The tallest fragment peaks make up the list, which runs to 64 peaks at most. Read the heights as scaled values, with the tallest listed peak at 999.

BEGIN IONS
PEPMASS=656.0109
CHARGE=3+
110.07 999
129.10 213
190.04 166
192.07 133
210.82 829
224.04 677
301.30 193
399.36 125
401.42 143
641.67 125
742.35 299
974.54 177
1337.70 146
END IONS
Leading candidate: ADRTNPSHIAASMPGTVIK
Posterior probability: 0.60
Alternative assignments: other, probability 0.40
Observed mass: 1965.011 Da
Interpreted peaks:
imm H: 110.07
y1-H2O: 129.10
b7: 742.35
y10: 974.54

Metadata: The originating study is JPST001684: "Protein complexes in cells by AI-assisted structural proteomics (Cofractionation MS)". Sampled organism(s): Bacillus subtilis subsp. subtilis str. 168. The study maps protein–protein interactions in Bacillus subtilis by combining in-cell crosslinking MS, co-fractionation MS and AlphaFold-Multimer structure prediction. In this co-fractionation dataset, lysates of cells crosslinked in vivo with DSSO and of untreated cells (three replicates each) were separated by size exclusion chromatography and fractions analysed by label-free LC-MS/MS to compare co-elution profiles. The sample: strain: 168. The peptides come from proteins digested with trypsin. Measurements were performed with Q Exactive as the instrument.